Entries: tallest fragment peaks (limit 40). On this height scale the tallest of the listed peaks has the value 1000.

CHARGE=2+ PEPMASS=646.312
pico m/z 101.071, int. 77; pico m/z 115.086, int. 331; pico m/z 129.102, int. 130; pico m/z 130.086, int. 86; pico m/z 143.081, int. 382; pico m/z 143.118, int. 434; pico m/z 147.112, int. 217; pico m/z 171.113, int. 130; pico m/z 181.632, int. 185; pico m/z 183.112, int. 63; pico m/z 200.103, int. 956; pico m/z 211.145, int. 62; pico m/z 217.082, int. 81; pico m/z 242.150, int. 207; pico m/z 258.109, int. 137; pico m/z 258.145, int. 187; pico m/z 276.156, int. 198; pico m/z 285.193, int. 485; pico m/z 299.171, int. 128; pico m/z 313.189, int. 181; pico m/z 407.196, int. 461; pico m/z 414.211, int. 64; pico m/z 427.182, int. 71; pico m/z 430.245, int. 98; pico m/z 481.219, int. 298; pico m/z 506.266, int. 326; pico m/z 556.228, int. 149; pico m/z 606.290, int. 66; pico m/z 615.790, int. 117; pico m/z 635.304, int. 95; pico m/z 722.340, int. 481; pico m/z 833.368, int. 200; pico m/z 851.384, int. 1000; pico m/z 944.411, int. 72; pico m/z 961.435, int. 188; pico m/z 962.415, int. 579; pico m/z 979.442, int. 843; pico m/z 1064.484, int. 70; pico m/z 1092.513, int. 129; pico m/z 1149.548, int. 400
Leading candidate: AAGLQESEVMEK [very strong]
Formula: C53H90N14O21S | Monoisotopic mass: 1290.6126 Da | Explained intensity: 89% | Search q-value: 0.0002
Interpreted peaks:
- 147.112: y1
- 276.156: y2
- 407.196: y3
- 506.266: y4
- 635.304: y5
- 722.340: y6
- 851.384: y7
- 979.442: y8
- 1149.548: y10
- 143.081: b2
- 200.103: b3
- 313.189: b4
- 129.102: y1-H2O
- 130.086: y1-NH3
- 258.145: y2-H2O
- 833.368: y7-H2O
- 961.435: y8-H2O
- 962.415: y8-NH3
- 481.219: y8-H2O++
- 115.086: a2
- 285.193: a4
- 143.118: int(GL-CO)
- 171.113: int(GL)
- 217.082: int(ES)
- 242.150: int(LQ)
- 258.109: int(QE)
- 299.171: int(GLQ)
- 101.071: immonium Q

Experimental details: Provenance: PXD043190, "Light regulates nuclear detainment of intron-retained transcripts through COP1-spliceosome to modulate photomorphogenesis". Taxon: Arabidopsis thaliana. Sample details: genotype: DCS3 overexpression (HA tag); treatment: immunoprecipitation bait DCS3 (HA tag). Proteolysis was carried out with trypsin. Setup: Orbitrap Fusion, HCD.